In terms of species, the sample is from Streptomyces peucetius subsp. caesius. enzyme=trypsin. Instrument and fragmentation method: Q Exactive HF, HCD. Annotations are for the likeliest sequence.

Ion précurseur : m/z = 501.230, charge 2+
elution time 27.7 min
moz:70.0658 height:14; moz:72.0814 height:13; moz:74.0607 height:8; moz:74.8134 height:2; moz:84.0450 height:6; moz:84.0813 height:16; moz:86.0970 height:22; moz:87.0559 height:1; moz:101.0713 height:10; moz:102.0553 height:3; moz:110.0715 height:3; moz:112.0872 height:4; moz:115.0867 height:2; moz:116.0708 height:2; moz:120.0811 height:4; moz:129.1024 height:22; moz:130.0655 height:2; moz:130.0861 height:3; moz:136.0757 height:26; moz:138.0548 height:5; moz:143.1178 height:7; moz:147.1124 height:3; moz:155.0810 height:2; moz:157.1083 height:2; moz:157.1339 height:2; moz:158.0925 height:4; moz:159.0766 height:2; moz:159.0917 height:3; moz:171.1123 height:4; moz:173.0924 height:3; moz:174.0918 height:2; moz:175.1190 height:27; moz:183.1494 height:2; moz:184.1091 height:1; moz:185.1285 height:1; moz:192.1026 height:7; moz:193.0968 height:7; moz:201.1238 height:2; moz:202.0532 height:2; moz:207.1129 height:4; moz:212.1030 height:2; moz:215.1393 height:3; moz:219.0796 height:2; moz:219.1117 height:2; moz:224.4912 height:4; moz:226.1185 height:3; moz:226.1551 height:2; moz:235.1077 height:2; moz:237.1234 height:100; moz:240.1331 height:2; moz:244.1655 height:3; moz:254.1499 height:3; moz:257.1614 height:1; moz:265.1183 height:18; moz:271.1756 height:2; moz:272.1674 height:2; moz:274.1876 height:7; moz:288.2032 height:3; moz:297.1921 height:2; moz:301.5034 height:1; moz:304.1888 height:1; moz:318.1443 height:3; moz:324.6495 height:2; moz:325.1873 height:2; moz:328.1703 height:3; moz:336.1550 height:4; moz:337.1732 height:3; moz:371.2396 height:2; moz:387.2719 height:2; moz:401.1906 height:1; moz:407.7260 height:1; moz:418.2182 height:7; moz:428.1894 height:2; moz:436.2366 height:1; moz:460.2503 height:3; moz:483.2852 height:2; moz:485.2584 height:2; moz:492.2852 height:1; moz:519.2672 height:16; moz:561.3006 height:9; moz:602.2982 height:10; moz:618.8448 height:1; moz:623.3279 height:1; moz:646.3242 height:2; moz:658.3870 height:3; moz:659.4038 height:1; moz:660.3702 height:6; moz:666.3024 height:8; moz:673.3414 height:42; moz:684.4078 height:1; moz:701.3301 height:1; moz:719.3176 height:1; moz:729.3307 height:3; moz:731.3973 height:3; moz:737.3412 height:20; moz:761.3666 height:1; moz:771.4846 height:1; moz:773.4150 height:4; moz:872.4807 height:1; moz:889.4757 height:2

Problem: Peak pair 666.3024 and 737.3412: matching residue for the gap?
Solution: Observed 71.0388, residue mass 71.0371, matched to alanine (A).

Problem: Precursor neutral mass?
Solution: The neutral mass is 1000.445 Da, from (m/z − 1.00728) × 2.

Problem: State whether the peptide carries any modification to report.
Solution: Yes. Reportable: oxidation on M4.

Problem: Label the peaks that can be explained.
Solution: {"y1 +R": 175.1190, "y3 +GW": 418.2182, "y4 +T": 519.2672, "y5 +M[Oxidation]": 666.3024, "y6 +A": 737.3412, "b2 +TY": 265.1183, "b3 +A": 336.1550, "y1-H2O": 157.1083, "y1-NH3": 158.0925, "y3-NH3": 401.1906, "y5-H2O^2": 324.6495, "y6-CH4SO": 673.3414, "b3-H2O": 318.1443, "a1": 74.0607, "a2": 237.1234, "internal TG": 159.0766, "internal YA-CO": 207.1129, "internal AM[Oxidation]": 219.0796, "internal YA": 235.1077, "imm R-NH3": 112.0872, "imm Y": 136.0757, "imm W": 159.0917}

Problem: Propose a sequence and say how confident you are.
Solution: TYAM[Oxidation]TGWR (99%)
Probable second peptide in the scan: LGTAVTAVDR (2+, m/z 501.78): b2 171.1123, y4 460.2503, y5 561.3006, y6 660.3702, y9 889.4757